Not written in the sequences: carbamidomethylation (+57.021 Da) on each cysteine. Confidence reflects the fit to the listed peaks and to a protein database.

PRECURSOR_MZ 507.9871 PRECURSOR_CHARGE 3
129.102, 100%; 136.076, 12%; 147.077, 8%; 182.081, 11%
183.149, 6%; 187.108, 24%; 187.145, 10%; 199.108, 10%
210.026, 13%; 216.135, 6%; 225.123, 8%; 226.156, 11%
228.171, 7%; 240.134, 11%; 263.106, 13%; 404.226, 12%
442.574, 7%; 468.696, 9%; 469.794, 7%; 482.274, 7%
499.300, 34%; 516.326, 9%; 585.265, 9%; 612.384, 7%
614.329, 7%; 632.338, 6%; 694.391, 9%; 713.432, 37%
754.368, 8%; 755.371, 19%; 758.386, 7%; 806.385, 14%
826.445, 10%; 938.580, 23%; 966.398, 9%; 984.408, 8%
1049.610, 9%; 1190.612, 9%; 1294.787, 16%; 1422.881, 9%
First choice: VKKVEPKTIPRVQ [very strong, 99%]
Modifications: none; Elemental formula: C69H124N20O18; Error: -0.5 ppm; Backbone bonds with an ion: 7 of 12; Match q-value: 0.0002; From protein: Nucleolin homolog 1 (nucl-1, O45181); Cleavage: one end was not made by the enzyme; Order taken from the database: K3-E5, P6-K7, P10-V12
Fragment ions: 147.08 = y1, 228.17 = b2, 469.79 = y8++, 482.27 = y4-NH3, 499.30 = y4, 612.38 = y5, 713.43 = y6, 938.58 = y8, 1049.61 = y9-H2O, 1294.79 = y11, 1422.88 = y12

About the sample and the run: In terms of species, the sample is from Caenorhabditis elegans. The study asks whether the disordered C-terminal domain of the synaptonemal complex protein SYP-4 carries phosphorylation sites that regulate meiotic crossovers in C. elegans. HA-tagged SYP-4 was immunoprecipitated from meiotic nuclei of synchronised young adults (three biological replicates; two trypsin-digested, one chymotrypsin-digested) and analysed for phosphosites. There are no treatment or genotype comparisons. enzyme=chymotrypsin.